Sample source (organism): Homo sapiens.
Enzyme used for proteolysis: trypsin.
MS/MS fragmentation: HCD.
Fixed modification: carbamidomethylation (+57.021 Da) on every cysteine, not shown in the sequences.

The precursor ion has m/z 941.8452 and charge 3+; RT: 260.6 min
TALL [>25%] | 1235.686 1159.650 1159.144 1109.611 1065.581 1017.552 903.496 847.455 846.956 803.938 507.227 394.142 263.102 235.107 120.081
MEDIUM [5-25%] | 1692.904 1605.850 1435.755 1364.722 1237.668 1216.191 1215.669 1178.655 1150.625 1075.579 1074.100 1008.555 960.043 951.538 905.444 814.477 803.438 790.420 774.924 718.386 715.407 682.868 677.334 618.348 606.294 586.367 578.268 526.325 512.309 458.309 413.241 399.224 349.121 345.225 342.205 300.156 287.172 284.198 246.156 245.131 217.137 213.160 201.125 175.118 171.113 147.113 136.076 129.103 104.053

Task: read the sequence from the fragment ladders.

Charge 3+ and m/z 941.8452 put the neutral mass of the precursor at 2822.514 Da.

The y series is read from the C-terminus and starts from water plus a proton (19.018):
y1 175.118: +156.100 = R
y2 246.156: +71.038 = A
y3 345.225: +99.069 = V
y4 458.309: +113.084 = L/I
y5 586.367: +128.058 = Q
y6 715.407: +129.040 = E
y7 814.477: +99.070 = V
y8 951.538: +137.061 = H
y9 1008.555: +57.017 = G
y10 1065.581: +57.026 = G
y11 1178.655: +113.074 = L/I
y12 1235.686: +57.031 = G
y13 1364.722: +129.036 = E
y14 1435.755: +71.033 = A
y? 1692.904: +257.149 = maybe E + K, or R + T; order not shown
Difference between MH+ and the last y ion: 1130.62 = an unresolved gap

b series | from N-terminus | start H+ (1.007):
b2 263.102: +262.095 = maybe D + F, or M + M; order not shown
b3 394.142: +131.040 = M
b4 507.227: +113.085 = L/I
b5 606.294: +99.067 = V
b6 677.334: +71.040 = A
b7 790.420: +113.086 = L/I
b8 905.444: +115.024 = D

Joining the ladders at b 905.444 and y 1692.904: 226.18 = tentatively L/I + L/I

Combined: {262.095}MLVALD{226.18}{257.149}AEGLGGHVEQLVAR. These steps give only the mass of each gap. L stands for leucine or isoleucine, which have the same mass.

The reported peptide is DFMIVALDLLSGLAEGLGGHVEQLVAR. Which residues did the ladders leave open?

262.095 Da is DF, whose residues add up to 262.095.
226.18 Da is LL, whose residues add up to 226.168.
257.149 Da is SGL, whose residues add up to 257.138.
The whole peptide comes to 2822.500 Da, against 2822.514 measured.

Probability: 99%
Peak labels: 263.102: b2 | 394.142: b3 | 235.107: a2 | 1159.650: y23++ 13C | 507.227: b4 | 847.455: y17++ 13C | 1065.581: y10 | 846.956: y17++ | 1109.611: y22++ | 1235.686: y12 | 903.496: y18++ | 1159.144: y23++ | 1017.552: y20++ | 803.938: y16++ 13C | 120.081: imm F | 803.438: y16++ | 1364.722: y13 | 606.294: b5 | 1435.755: y14 | 677.334: b6 | 1074.100: y21++ | 715.407: y6 | 104.053: imm M | 814.477: y7 | 1008.555: y9 | 175.118: y1 | 960.043: y19++ | 246.156: y2 | 718.386: y14++ | 618.348: y12++ | 586.367: y5 | 413.241: internal-ALDL | 951.538: y8 | 345.225: y3 | 1692.904: y17 | 217.137: internal-MI-CO | 300.156: internal-ALD | 171.113: internal-VA | 245.131: internal-MI | 342.205: internal-LDL | 905.444: b8 | 399.224: y7-NH3++ | 790.420: b7 | 682.868: y13++ | 201.125: internal-LS | 213.160: internal-IV | 774.924: y15++ | 458.309: y4 | 1150.625: y23-NH3++ | 1178.655: y11 | 284.198: internal-IVA